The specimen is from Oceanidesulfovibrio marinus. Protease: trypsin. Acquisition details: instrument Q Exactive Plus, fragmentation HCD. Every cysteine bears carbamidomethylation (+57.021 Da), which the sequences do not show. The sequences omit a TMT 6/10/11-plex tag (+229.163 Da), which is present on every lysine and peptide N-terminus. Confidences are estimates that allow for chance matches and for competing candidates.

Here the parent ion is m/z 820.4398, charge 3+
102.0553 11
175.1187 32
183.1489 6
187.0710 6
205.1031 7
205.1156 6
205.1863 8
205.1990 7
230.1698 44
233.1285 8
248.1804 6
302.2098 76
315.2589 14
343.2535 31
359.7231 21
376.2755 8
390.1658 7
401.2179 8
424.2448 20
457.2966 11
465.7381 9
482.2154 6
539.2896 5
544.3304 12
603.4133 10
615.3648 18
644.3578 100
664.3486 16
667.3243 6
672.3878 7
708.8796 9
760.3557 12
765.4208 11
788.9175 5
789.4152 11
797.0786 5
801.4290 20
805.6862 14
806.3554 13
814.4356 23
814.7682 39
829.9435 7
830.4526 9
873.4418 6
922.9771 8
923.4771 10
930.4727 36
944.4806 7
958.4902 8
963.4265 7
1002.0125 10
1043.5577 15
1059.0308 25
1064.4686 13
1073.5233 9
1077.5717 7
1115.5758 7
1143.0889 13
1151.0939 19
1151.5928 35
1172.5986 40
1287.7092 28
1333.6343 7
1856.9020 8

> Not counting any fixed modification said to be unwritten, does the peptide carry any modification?
Nope.

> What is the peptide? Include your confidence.
INSAGEELEPLTEEDAKR
Confidence: firm, 99%

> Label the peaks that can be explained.
175.1187 is y1 +R | 603.4133 is y3 +AK | 302.2098 is y3 2+ | 359.7231 is y4 2+ +D | 424.2448 is y5 2+ +E | 1077.5717 is y7 +TE | 539.2896 is y7 2+ | 1287.7092 is y9 +PL | 644.3578 is y9 2+ | 708.8796 is y10 2+ +E | 765.4208 is y11 2+ +L | 829.9435 is y12 2+ +E | 922.9771 is y14 2+ +GE | 958.4902 is y15 2+ +A | 1002.0125 is y16 2+ +S | 1059.0308 is y17 2+ +N | 343.2535 is b1 +I | 457.2966 is b2 +N | 544.3304 is b3 +S | 615.3648 is b4 +A | 672.3878 is b5 +G | 801.4290 is b6 +E | 930.4727 is b7 +E | 1043.5577 is b8 +L | 1172.5986 is b9 +E | 1856.9020 is b15 | 1143.0889 is b17 2+ +AK | 830.4526 is y5-NH3 | 315.2589 is a1 | 814.4356 is precursor-H2O 3+ | 814.7682 is precursor-NH3 3+ | 187.0710 is GE internal | 102.0553 is Imm-E | 230.1698 is whole tag | 923.4771 is y14 2+ iso1